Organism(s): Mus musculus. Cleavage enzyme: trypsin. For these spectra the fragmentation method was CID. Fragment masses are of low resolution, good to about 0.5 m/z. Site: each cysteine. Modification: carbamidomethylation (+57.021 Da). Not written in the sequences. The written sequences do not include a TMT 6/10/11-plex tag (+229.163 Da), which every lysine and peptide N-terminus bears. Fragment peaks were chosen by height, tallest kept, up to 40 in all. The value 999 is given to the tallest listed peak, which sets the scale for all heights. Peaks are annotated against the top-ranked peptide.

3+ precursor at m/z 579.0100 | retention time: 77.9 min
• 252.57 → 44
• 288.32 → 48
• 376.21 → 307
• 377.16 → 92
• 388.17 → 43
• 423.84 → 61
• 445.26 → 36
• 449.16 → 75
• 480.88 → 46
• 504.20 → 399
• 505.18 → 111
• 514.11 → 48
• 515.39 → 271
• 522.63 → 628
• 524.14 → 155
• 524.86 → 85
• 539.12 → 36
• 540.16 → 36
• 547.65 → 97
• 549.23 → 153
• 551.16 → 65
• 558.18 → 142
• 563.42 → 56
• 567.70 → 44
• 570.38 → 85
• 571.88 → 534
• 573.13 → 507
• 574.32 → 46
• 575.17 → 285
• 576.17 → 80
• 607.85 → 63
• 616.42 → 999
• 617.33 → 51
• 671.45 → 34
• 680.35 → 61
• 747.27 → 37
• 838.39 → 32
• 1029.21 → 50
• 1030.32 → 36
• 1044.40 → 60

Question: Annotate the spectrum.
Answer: b9(2+) 616.42 | b8-18(2+) 571.88 | y2 504.20 | y1 376.21 | y3 575.17 | b7-18(2+) 515.39 | b7(2+) 524.14 | y3-17 558.18 | y2+i 505.18 | y3+i 576.17 | b5(2+) 423.84 | y3(2+) 288.32 | b6(2+) 480.88 | y2(2+) 252.57 | y5(2+) 388.17 | b4 747.27 | y6(2+) 445.26

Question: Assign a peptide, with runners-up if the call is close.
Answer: FLQEVNSLAQK (99%)